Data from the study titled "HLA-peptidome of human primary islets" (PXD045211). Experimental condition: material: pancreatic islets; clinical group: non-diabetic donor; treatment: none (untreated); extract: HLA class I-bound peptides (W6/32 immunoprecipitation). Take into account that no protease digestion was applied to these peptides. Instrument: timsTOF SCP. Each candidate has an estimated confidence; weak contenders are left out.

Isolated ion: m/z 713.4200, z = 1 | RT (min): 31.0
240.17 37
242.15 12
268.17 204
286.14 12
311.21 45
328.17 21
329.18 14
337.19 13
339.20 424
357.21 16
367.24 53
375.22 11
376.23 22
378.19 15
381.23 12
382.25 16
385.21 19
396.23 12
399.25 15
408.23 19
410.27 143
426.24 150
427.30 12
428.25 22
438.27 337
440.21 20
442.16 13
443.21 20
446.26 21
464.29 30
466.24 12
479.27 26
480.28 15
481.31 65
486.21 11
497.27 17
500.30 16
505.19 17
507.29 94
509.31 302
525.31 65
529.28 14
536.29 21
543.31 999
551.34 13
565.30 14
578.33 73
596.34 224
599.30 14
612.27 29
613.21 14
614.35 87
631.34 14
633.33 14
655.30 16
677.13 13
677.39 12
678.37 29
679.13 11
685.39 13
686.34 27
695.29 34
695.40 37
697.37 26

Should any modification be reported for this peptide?
None to report.

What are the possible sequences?
VAPAVASV
How sure: 0.95

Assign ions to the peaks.
a3 = 240.17, internal AVA = 242.15, b3 = 268.17, a4 = 311.21, internal AVAS = 329.18, b4 = 339.20, y4-H2O = 357.21, y4 = 375.22, internal PAVAS = 426.24, y5-H2O = 428.25, b5 = 438.27, y5 = 446.26, a6 = 481.31, b6 = 509.31, y6-H2O = 525.31, y6 = 543.31, b7-H2O = 578.33, b7 = 596.34, y7 = 614.35, parent-H2O = 695.40

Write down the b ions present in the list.
b3, b4, b5, b6 and b7.

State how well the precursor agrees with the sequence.
By calculation the m/z is 713.4192, which means an error of +1.1 ppm.

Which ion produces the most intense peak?
The ion y6 gives the peak at m/z 543.31; it corresponds to the last 6 residues (PAVASV), charge 1+.